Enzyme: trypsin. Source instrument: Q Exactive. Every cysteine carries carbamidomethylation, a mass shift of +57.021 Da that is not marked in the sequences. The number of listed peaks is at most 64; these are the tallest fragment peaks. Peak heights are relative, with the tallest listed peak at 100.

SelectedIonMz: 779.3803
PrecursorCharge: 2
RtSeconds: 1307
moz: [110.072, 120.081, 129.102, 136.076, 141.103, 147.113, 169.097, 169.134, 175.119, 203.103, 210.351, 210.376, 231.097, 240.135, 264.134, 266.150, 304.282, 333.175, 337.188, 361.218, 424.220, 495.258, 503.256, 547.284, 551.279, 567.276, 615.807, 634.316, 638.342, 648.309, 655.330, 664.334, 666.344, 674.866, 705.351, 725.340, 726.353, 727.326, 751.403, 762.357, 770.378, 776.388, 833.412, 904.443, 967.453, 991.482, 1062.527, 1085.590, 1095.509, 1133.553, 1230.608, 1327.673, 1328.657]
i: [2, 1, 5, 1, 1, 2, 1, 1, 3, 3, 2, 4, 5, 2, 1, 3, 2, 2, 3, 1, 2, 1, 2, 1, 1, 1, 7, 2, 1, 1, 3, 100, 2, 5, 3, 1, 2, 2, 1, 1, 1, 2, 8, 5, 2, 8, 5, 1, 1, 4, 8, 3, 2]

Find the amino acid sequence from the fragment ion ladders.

The neutral mass calculated from the precursor m/z 779.3803 and charge 2+ is 1556.746 Da.

y-ion ladder, read starting at the C-terminus, from H2O plus a proton (19.018):
y1 175.119: +156.101 = R
y? 361.218: +186.099 = maybe W, or S + V; order not shown
y? 547.284: +186.066 = maybe W, or A + D, or E + G; order not shown
y? 634.316: +87.032 = S
y? 705.351: +71.035 = A
y? 776.388: +71.037 = A
y? 833.412: +57.024 = G
y? 904.443: +71.031 = A
y? 991.482: +87.039 = S
y? 1062.527: +71.045 = A
y? 1133.553: +71.026 = A
y? 1230.608: +97.055 = P
Gap from the last y ion to MH+: 327.15 = a gap, left open

b series, read from the N-terminus, beginning at a proton (1.007):
b2 231.097: +230.090 = maybe E + T, or M + V; order not shown
b? 567.276: +336.179 = a gap, left open
b? 725.340: +158.064 = maybe A + S, or G + T; order not shown

The complement of y 1230.608 lies 97.06 from b 231.097: P

Together the steps give {230.090}PPAASAGAAS{186.066}{186.099}R, with each open stretch written as its mass.

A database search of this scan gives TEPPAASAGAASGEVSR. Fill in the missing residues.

TE weighs 230.090, for the gap of 230.090.
GE weighs 186.064, for the gap of 186.066.
VS weighs 186.100, for the gap of 186.099.
Its calculated mass is 1556.743 Da, and the precursor gives 1556.746.

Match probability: 99%
Assigned peaks: 141.10 = internal PA-CO | 169.10 = internal PA | 175.12 = y1 | 203.10 = a2 | 231.10 = b2 | 240.14 = internal PAA | 266.15 = internal PPA | 337.19 = internal PPAA | 361.22 = y3 | 424.22 = internal PPAAS | 495.26 = internal PPAASA | 547.28 = y5 | 567.28 = b6 | 615.81 = y14²⁺ | 634.32 = y6 | 655.33 = y15-H2O²⁺ | 664.33 = y15²⁺ | 705.35 = y7 | 725.34 = b8 | 770.38 = p-H2O²⁺ | 776.39 = y8 | 833.41 = y9 | 904.44 = y10 | 991.48 = y11 | 1062.53 = y12 | 1133.55 = y13 | 1230.61 = y14